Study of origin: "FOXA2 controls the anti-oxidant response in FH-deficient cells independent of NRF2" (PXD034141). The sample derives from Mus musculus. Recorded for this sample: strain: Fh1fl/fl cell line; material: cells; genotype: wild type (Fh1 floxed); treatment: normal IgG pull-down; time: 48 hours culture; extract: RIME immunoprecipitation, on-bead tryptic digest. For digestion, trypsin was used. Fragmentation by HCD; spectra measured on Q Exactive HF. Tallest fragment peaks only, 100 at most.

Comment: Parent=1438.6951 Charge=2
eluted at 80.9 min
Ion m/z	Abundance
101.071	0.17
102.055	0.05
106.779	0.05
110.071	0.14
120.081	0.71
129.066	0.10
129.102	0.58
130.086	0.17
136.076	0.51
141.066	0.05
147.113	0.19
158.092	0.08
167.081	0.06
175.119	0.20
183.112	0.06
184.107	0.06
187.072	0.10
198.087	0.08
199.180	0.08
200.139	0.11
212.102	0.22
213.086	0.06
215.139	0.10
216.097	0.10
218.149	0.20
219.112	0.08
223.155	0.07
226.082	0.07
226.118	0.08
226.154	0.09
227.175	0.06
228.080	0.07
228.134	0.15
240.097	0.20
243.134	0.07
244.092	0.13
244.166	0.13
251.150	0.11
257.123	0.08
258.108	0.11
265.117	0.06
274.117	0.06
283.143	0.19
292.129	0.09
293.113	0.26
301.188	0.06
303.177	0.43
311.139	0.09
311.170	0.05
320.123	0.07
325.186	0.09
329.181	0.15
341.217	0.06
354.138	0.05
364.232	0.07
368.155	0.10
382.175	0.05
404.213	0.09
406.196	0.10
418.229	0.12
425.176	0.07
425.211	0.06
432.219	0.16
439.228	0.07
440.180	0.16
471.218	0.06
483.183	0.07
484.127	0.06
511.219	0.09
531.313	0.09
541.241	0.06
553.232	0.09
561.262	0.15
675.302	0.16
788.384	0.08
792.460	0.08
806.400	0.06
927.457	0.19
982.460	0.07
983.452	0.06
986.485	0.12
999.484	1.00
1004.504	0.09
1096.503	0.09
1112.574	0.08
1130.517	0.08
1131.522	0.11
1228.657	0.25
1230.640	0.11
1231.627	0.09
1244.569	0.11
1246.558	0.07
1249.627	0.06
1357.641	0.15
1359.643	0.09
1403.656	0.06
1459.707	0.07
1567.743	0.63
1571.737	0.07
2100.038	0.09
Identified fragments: 175.119 (y1 +R); 303.177 (y2 +Q); 432.219 (y3 +E); 561.262 (y4 +E); 675.302 (y5 +N); 788.384 (y6 +L); 999.484 (y8 +PN); 1112.574 (y9 +L); 1249.627 (y10 +H); 2100.038 (y17); 158.092 (y1-17); 982.460 (y8-17); 1231.627 (y10-18); 325.186 (internal LPN); 364.232 (internal ILH); 382.175 (internal AFY); 406.196 (internal YEI); 439.228 (internal PNLN); 440.180 (internal FYE); 471.218 (internal NLNE); 511.219 (internal AFYE); 101.071 (immonium Q); 102.055 (immonium E); 110.071 (immonium H); 120.081 (immonium F); 136.076 (immonium Y)
Putative peptide: FN[Deamidated]KEQQNAFYEILHLPNLNEEQR selected as M+1, long shot, 30% or FN[Deamidated]KEQQ[Deamidated]NAFYEILHLPNLNEEQR, long shot, 20% or FN[Deamidated]KEQ[Deamidated]QNAFYEILHLPNLNEEQR, long shot, 20% or FN[Deamidated]KEQQN[Deamidated]AFYEILHLPNLNEEQR, long shot, 5% or anything else, long shot, 25%